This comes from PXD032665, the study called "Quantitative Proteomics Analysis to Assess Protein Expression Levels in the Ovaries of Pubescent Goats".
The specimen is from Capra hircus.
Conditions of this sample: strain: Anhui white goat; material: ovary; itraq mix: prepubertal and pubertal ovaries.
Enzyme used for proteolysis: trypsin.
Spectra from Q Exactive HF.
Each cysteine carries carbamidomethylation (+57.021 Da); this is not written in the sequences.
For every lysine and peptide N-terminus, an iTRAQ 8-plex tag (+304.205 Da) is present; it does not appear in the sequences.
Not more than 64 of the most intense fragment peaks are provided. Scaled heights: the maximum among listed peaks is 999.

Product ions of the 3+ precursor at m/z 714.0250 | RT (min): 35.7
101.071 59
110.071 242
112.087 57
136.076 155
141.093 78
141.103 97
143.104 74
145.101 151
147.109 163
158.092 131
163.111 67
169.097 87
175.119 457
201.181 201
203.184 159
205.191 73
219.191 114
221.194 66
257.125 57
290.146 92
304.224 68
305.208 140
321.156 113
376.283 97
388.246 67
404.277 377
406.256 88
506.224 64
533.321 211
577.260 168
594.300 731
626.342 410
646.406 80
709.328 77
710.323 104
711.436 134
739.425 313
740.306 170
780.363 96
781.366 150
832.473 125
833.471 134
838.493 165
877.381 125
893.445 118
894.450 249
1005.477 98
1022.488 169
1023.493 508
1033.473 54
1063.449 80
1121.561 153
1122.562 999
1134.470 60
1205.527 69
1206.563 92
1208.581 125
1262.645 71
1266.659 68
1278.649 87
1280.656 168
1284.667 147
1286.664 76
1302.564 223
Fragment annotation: y1 +R = 175.119; y2 +D = 290.146; y4 +SE = 506.224; y5 +A = 577.260; y6 +Y = 740.306; y7 +H = 877.381; y9 +GE = 1063.449; y10 +A = 1134.470; y11 +A = 1205.527; y12 +P = 1302.564; b1 +T = 406.256; b3 +YG = 626.342; b4 +L = 739.425; b5 +V = 838.493; y1-NH3 = 158.092; a4 = 711.436; immonium H = 110.071; immonium R-NH3 = 112.087; immonium Y = 136.076
Peptide candidates: {"TYGLVPAAGEHYASEDR": "secure"}
Elemental formula: C87[13C]7H142N25[15N]O31 | Precursor error: -0.4 ppm | Matched intensity: 31% | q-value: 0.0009 | Observed mass: 2139.053 Da | Residues the ladder does not order: Y2-G3, G9-E10, S14-E15
Probably co-isolated: VELADAGQYR [z=2] - b2 = 533.321; y5 = 594.300; b3 = 646.406; y6 = 709.328; y7 = 780.363; b5 = 832.473; y8 = 893.445; y9 = 1022.488